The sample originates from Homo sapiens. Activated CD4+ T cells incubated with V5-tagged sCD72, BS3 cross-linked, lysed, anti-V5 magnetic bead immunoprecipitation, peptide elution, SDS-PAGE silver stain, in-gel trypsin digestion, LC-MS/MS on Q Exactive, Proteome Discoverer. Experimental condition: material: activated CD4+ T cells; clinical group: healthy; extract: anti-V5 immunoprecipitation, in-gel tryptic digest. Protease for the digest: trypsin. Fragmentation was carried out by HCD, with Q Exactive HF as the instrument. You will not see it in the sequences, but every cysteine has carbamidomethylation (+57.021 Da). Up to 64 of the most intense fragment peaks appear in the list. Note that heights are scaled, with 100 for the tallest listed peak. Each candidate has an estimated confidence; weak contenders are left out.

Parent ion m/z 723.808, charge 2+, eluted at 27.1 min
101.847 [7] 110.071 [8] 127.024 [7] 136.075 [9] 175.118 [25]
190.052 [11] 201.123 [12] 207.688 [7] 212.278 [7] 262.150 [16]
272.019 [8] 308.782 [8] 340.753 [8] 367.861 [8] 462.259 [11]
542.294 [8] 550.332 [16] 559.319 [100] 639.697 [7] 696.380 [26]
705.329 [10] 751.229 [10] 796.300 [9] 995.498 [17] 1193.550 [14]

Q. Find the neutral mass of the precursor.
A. 1445.601 Da, the result of (m/z minus 1.00728) times 2.

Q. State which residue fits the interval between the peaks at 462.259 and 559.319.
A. Here the gap is 97.060, a match for proline (P) with its residue mass of 97.053.

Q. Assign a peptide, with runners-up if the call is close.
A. [Acetyl]-M[Oxidation]DM[Oxidation]GNQHPSISR
Conf.: 99%

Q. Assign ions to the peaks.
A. 559.319 = y5, 696.380 = y6, 175.118 = y1, 995.498 = y9, 262.150 = y2, 201.123 = int SI, 190.052 = b1, 462.259 = y4, 751.229 = b6, 542.294 = y5-NH3, 110.071 = H immonium

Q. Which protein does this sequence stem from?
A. BAG family molecular chaperone regulator 5 (BAG5, Q9UL15), residues 1 to 12.

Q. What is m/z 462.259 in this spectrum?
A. The ion y4 gives the peak at m/z 462.259; it corresponds to the last 4 residues (SISR), charge 1+.

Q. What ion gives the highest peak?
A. m/z 559.319 is identified as y5, representing the last 5 residues (PSISR), charge 1+.